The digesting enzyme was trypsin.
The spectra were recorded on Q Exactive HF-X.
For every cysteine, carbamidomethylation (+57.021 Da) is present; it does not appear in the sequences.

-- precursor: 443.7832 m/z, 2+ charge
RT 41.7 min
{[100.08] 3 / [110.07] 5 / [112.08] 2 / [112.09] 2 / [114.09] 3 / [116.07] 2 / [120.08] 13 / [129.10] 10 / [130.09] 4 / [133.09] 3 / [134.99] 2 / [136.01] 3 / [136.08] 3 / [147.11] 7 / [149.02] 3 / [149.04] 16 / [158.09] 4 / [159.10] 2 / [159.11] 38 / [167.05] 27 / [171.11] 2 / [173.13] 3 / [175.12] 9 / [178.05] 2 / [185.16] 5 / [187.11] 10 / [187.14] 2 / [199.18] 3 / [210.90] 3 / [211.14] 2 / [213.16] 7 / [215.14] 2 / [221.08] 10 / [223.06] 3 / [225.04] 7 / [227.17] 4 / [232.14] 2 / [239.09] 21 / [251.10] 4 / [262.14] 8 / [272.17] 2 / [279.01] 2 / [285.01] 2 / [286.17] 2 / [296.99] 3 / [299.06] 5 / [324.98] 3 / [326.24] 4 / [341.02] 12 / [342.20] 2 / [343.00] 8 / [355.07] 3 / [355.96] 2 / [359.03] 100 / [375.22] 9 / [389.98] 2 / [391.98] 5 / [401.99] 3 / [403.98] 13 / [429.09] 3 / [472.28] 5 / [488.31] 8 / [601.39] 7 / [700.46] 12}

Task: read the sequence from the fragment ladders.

Neutral precursor mass: 885.552 Da, from m/z 443.7832 at charge 2+.

Here is the y series, read from the C-terminus and starting from water plus a proton (19.018):
y1 147.11: +128.09 = K
y2 262.14: +115.03 = D
y3 375.22: +113.08 = L/I
y4 488.31: +113.09 = L/I
y5 601.39: +113.08 = L/I
y6 700.46: +99.07 = V
Gap between the last y ion and the whole peptide (MH+): 186.10 = perhaps W, or S + V (order unknown)

In the b series, reading runs from the N-terminus and begins at a proton (1.007):
b2 187.11: +186.10 = perhaps S + V (order unknown)
b3 286.17: +99.06 = V

Putting the steps together: [186.10]VLLLDK. This is not a full sequence. Each L may be isoleucine.

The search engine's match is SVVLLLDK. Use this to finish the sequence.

186.10 Da is SV, whose residues add up to 186.100.
Its calculated mass is 885.554 Da, and the precursor gives 885.552.

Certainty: 0.99
Assigned peaks: y1 (147.11); y2 (262.14); y3 (375.22); y4 (488.31); y5 (601.39); y6 (700.46); b2 (187.11); b3 (286.17); y1-H2O (129.10); y1-NH3 (130.09); a2 (159.11); int VLL (326.24); int LLD (342.20)